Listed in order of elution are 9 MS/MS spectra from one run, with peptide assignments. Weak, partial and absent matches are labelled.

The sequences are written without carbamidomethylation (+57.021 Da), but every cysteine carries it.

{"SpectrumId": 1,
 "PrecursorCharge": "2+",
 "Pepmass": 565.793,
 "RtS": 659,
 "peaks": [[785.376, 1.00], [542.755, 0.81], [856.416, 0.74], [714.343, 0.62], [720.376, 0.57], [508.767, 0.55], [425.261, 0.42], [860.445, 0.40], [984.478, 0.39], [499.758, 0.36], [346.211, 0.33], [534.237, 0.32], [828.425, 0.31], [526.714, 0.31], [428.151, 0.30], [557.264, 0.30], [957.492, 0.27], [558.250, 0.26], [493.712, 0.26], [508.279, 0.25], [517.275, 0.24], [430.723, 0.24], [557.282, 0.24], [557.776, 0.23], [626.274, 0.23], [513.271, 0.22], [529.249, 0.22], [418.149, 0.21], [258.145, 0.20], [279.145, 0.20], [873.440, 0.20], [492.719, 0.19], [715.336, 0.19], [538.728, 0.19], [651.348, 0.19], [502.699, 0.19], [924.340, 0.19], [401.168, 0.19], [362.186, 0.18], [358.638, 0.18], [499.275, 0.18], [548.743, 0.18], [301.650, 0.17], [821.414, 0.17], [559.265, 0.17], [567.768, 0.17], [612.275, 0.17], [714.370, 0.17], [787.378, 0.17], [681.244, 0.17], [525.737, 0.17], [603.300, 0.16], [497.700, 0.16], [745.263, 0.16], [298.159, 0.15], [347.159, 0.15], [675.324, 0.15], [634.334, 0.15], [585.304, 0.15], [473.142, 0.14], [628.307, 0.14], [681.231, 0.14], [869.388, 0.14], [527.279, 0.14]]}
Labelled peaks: 258.145 (y(2)-NH3+), 346.211 (y(3)+), 557.282 (precursor-NH3++), 585.304 (b(5)+), 675.324 (y(6)+), 785.376 (b(7)+), 828.425 (a(8)+), 856.416 (b(8)+), 984.478 (b(9)+)
ID: QQKAEAEAQK - 90%
PTMs: none | Theoretical neutral mass: 1129.5728 Da | Explained intensity: 21% | Observed mass: 1129.571 Da

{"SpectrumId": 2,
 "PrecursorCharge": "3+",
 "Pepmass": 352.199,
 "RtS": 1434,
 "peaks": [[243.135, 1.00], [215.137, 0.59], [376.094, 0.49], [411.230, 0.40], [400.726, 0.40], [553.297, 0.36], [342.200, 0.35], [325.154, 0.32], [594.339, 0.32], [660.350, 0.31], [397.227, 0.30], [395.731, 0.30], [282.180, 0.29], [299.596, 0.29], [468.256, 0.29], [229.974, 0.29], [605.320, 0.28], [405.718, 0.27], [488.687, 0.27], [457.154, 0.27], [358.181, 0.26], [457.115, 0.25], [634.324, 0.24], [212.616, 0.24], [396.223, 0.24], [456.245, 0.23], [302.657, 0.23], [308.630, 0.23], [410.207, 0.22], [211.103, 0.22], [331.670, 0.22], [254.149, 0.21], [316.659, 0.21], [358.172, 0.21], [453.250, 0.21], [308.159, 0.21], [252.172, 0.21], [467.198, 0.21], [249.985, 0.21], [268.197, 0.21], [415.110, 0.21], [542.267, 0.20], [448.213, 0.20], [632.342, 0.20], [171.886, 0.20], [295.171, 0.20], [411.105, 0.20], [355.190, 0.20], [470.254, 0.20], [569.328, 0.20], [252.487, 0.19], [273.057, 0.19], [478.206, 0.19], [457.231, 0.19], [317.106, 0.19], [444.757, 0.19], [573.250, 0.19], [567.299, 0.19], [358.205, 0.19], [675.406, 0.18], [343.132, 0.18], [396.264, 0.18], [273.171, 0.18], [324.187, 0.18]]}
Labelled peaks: -
ID: unassigned
Observed mass: 1053.575 Da

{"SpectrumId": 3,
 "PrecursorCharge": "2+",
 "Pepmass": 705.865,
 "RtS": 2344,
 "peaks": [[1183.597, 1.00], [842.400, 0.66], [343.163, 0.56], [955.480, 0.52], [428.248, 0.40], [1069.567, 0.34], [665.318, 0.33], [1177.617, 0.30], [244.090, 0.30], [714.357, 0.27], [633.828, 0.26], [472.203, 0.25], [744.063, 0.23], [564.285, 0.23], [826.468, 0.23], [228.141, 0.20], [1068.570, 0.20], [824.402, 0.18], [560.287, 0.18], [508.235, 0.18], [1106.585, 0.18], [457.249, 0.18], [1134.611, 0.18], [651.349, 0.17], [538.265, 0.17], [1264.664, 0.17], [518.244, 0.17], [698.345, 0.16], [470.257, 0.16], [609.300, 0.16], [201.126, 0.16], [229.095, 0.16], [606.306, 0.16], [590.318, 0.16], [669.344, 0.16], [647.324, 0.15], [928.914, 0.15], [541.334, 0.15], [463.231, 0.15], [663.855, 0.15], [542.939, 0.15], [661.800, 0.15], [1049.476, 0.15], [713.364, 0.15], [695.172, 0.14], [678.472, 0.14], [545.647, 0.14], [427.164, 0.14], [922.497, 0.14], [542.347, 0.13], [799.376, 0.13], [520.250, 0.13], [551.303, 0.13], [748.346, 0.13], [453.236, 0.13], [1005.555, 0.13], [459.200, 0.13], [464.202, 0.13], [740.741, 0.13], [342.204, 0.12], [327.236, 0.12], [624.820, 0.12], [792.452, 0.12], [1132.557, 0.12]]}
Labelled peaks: 342.204 (int(DLI)), 343.163 (b(3)+), 647.324 (y(12)-H2O++), 713.364 (y(7)+), 824.402 (y(8)-H2O+), 842.400 (y(8)+), 955.480 (y(9)+), 1005.555 (b(9)+), 1068.570 (y(10)+), 1106.585 (b(10)+), 1177.617 (b(11)+), 1183.597 (y(11)+), 1264.664 (b(12)+)
ID: VQDLIEGHLTASQ - 99%
PTMs: none | Theoretical neutral mass: 1409.7151 Da | Explained intensity: 33% | Observed mass: 1409.715 Da

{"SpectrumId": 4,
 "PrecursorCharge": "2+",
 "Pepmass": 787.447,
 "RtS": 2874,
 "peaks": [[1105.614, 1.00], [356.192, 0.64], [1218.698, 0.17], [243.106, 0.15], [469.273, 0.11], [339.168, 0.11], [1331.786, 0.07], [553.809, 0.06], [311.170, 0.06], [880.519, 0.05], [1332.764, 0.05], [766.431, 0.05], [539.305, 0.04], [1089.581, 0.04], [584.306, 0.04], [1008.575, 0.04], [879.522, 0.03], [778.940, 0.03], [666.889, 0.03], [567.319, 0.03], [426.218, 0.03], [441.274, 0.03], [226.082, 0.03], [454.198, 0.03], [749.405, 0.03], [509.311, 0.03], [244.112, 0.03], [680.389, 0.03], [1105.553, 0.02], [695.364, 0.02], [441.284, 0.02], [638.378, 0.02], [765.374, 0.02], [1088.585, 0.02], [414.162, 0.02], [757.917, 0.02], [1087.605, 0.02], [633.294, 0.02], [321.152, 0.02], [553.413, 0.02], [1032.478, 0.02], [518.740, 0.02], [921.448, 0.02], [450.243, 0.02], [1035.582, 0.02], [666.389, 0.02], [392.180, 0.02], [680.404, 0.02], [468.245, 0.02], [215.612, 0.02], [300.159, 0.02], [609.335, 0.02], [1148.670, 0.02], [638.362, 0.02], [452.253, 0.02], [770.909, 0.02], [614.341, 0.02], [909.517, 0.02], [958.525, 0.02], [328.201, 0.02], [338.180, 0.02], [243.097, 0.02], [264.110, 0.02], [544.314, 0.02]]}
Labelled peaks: 226.082 (b(2)-NH3+), 243.106 (b(2)+), 328.201 (a(3)+), 338.180 (b(3)-H2O+), 339.168 (b(3)-NH3+), 356.192 (b(3)+), 426.218 (y(3)+), 441.284 (a(4)+), 452.253 (b(4)-NH3+), 468.245 (int(PELQ)), 469.273 (b(4)+), 539.305 (y(4)+), 544.314 (y(9)-H2O++), 638.378 (y(5)+), 666.389 (y(11)++), 695.364 (b(6)+), 749.405 (y(6)-NH3+), 766.431 (y(6)+), 778.940 (precursor-NH3++), 879.522 (y(7)+), 1008.575 (y(8)+), 1035.582 (b(9)+), 1087.605 (y(9)-H2O+), 1088.585 (y(9)-NH3+), 1105.614 (y(9)+), 1148.670 (b(10)+), 1218.698 (y(10)+), 1331.786 (y(11)+)
ID: NQLLPELQVIHNR - 99%
PTMs: none | Theoretical neutral mass: 1572.8736 Da | Explained intensity: 75% | Observed mass: 1572.879 Da

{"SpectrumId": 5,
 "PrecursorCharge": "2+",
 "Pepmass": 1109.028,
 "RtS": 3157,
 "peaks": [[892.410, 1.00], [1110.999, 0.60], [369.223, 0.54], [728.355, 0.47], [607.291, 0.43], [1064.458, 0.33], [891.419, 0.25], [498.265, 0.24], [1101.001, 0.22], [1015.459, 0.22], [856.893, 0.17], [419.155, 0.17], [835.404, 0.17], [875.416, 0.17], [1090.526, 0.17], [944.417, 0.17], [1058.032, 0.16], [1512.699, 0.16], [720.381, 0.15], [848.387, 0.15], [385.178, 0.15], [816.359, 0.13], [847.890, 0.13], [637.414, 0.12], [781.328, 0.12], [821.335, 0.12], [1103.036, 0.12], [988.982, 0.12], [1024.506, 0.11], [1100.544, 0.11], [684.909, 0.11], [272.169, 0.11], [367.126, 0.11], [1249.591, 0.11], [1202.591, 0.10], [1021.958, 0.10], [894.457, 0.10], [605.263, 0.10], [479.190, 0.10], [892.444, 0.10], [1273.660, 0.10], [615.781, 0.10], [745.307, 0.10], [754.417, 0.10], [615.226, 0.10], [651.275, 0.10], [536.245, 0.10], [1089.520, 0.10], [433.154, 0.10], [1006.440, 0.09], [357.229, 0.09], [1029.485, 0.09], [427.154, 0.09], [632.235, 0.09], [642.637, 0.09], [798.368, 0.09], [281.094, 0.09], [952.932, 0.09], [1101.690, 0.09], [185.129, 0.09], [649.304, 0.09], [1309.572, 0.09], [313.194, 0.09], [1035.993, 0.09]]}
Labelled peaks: 185.129 (b(2)+), 272.169 (y(2)+), 369.223 (y(3)+), 498.265 (y(4)+), 728.355 (y(6)+), 798.368 (b(8)-H2O+), 816.359 (b(8)+), 875.416 (y(7)+), 944.417 (b(10)+), 952.932 (y(18)++), 1015.459 (b(11)+), 1089.520 (y(9)+), 1202.591 (y(10)+), 1273.660 (y(11)+)
ID: ALQSGQCAGAALDVFTEEPPR - 99%
PTMs: only the fixed ones | Theoretical neutral mass: 2216.0532 Da | Explained intensity: 25% | Observed mass: 2216.041 Da

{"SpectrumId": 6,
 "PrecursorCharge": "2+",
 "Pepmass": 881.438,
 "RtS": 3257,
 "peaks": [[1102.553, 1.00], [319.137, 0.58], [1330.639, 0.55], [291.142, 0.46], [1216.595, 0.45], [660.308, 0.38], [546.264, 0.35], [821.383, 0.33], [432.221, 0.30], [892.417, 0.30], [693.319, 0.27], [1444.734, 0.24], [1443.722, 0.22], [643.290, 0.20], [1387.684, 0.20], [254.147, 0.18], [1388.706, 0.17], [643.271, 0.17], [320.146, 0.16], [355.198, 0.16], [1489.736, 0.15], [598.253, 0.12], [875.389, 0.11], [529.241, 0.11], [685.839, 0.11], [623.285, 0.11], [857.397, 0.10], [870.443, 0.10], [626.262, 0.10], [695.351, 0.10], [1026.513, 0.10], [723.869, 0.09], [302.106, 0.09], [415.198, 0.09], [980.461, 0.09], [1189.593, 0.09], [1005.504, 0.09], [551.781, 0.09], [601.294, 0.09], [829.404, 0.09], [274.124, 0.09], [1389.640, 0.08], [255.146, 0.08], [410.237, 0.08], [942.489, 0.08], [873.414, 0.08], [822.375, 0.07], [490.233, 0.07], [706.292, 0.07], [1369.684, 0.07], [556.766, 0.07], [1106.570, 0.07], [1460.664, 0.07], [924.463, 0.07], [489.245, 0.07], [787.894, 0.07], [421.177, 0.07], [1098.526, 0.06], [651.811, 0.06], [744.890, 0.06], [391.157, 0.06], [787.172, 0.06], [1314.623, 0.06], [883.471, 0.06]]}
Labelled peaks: 274.124 (b(2)+), 415.198 (y(3)-NH3+), 432.221 (y(3)+), 529.241 (y(4)-NH3+), 546.264 (y(4)+), 744.890 (y(11)++), 1216.595 (b(9)+), 1330.639 (b(10)+)
ID: LCFKTQKFYNQER - 70%; else anything else - 30%
Observed mass: 1760.861 Da

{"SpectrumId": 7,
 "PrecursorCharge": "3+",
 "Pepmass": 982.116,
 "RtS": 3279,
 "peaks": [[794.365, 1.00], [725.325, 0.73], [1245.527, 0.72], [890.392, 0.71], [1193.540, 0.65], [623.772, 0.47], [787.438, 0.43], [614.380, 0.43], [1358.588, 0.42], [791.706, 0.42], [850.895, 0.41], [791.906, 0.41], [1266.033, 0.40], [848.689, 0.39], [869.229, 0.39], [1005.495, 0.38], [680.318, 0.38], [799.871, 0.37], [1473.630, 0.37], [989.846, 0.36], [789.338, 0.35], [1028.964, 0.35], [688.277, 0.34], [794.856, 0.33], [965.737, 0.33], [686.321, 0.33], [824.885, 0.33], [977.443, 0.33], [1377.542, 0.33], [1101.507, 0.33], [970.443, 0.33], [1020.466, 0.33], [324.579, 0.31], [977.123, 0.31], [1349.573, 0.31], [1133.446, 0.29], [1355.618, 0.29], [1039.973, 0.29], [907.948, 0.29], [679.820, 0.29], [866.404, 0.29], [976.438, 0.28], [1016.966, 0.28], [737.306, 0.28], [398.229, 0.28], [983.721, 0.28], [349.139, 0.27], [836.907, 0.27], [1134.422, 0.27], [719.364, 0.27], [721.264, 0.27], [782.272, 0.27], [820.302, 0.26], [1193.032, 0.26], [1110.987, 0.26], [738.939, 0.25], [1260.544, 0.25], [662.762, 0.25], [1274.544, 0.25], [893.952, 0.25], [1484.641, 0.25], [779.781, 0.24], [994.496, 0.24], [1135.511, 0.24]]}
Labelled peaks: 679.820 (y(11)++), 680.318 (y(11)++ isotope), 725.325 (y(6)+), 737.306 (b(14)++), 976.438 (precursor-NH3+++), 1020.466 (b(19)-NH3++), 1028.964 (b(19)++), 1101.507 (b(20)-H2O++), 1245.527 (y(10)+), 1473.630 (b(14)+)
ID: VITNFDSGHDTDGNLIIDEYYDNTGR - 60%; else anything else - 40%
Observed mass: 2943.326 Da

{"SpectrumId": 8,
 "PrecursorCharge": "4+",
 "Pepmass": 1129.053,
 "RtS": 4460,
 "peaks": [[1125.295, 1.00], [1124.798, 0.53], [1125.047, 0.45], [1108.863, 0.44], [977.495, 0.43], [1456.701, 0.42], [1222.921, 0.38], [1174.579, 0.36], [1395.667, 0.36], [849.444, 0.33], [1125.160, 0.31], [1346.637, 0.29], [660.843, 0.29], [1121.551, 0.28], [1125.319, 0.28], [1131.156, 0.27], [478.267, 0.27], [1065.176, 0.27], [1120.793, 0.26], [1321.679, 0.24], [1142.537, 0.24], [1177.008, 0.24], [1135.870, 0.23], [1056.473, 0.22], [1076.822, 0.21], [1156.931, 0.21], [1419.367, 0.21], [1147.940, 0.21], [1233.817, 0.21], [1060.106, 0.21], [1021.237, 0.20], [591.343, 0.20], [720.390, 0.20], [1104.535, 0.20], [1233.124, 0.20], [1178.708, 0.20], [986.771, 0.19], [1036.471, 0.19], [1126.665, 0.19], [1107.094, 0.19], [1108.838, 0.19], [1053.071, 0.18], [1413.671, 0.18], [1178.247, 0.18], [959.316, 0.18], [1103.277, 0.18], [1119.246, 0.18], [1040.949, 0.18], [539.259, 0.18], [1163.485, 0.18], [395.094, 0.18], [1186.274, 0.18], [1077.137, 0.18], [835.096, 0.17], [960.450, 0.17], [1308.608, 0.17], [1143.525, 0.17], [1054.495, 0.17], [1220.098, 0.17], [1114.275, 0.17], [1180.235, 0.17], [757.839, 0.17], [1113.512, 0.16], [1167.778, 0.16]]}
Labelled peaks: 478.267 (y(4)+), 591.343 (y(5)+), 660.843 (y(11)++), 720.390 (y(6)+), 849.444 (y(7)+), 977.495 (y(8)+), 1065.176 (b(28)+++), 1121.551 (b(11)-H2O+), 1124.798 (precursor-NH3++++), 1125.047 (precursor-NH3++++ isotope), 1125.295 (precursor-NH3++++ 2nd isotope), 1174.579 (y(10)-NH3+), 1321.679 (b(24)++), 1346.637 (y(22)++)
ID: QGVDADINGLRQVLDNLTM(+15.99)EKSDLEMQYETLQEELM(+15.99)ALK - 30%; else QGVDADINGLRQVLDNLTMEKSDLEM(+15.99)QYETLQEELM(+15.99)ALK - 30%; else anything else - 40%
Observed mass: 4512.183 Da

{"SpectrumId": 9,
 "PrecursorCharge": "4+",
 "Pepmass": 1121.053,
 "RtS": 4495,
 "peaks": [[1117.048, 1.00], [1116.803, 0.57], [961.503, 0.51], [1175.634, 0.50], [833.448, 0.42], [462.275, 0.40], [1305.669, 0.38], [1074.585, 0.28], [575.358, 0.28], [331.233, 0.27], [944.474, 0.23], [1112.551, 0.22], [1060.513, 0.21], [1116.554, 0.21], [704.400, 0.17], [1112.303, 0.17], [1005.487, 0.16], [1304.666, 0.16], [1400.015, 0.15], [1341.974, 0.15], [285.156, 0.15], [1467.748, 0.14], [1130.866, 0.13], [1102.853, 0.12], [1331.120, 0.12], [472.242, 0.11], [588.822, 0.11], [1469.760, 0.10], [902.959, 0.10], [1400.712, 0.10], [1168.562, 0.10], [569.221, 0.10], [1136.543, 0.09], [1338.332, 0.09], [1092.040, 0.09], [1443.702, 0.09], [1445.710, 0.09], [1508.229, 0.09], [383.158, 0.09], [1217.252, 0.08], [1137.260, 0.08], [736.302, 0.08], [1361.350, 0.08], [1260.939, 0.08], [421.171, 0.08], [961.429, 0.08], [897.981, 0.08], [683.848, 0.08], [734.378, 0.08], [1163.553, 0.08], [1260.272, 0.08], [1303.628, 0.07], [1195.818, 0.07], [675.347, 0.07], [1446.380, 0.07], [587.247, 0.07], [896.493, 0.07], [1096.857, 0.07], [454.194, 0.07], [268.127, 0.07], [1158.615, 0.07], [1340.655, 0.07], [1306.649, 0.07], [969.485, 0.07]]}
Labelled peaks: 268.127 (b(3)-NH3+), 285.156 (b(3)+), 331.233 (y(3)+), 383.158 (b(4)-NH3+), 421.171 (int(QYE)), 454.194 (b(5)-NH3+), 462.275 (y(4)+), 472.242 (y(8)-H2O++), 569.221 (b(6)-NH3+), 575.358 (y(5)+), 675.347 (b(13)-NH3++), 683.848 (b(13)++), 704.400 (y(6)+), 734.378 (y(12)++), 833.448 (y(7)+), 902.959 (b(17)-NH3++), 944.474 (y(8)-NH3+), 961.503 (y(8)+), 1005.487 (b(27)+++), 1074.585 (y(9)+), 1092.040 (b(20)++), 1102.853 (b(29)+++), 1116.554 (precursor-H2O++++), 1116.803 (precursor-NH3++++), 1117.048 (precursor-NH3++++ isotope), 1136.543 (b(30)+++), 1158.615 (y(10)-NH3+), 1175.634 (y(10)+), 1304.666 (y(11)+), 1340.655 (b(35)+++), 1361.350 (y(35)+++), 1443.702 (b(26)++), 1445.710 (b(38)+++), 1467.748 (y(12)+)
ID: QGVDADINGLRQVLDNLTMEKSDLEMQYETLQEELMALK - 90%
PTMs: none | Theoretical neutral mass: 4480.1812 Da | Explained intensity: 68% | Observed mass: 4480.183 Da

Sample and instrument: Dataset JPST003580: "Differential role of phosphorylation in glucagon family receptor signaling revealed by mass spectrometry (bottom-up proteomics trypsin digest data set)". The sample was sourced from Homo sapiens. The sample: strain: FreeStyle 293-F; material: cells; treatment: glucagon (1-29); dose: 1 µM; time: 10 min. Enzymatic digestion was performed using trypsin.